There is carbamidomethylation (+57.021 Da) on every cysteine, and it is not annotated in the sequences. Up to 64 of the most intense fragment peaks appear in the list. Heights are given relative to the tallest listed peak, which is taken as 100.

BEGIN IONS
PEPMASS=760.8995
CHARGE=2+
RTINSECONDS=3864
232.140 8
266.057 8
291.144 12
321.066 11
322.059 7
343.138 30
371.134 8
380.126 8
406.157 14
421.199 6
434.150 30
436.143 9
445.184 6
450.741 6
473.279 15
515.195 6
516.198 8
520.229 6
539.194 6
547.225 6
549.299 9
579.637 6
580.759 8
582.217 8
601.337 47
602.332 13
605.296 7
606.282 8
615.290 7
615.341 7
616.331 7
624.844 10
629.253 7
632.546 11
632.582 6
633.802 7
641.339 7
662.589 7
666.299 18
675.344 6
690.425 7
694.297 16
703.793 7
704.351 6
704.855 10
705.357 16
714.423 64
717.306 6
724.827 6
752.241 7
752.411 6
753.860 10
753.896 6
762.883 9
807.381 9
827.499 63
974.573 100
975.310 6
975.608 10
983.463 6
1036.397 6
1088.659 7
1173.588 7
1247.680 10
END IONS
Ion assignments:
* 232.140 = y2
* 473.279 = y4
* 601.337 = y5
* 714.423 = y6
* 827.499 = y7
* 974.573 = y8
* 1247.680 = y10
* 704.351 = y11^2
* 434.150 = b3
* 547.225 = b4
* 694.297 = b5
* 807.381 = b6
* 406.157 = a3
* 321.066 = int(CC)
What it could be: {"LCCIFLLQQIGR": 0.99}
Mods: only the fixed ones
Chemical formula: C67H113N19O17S2
Cleavages seen: 9 of 11
Order not shown by the fragments: Q9-I10, G11-R12

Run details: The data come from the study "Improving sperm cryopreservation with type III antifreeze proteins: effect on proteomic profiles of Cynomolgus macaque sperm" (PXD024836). Sample details: organism: Macaca fascicularis; material: sperm. The digesting enzyme was trypsin. Instrument of acquisition: timsTOF Pro.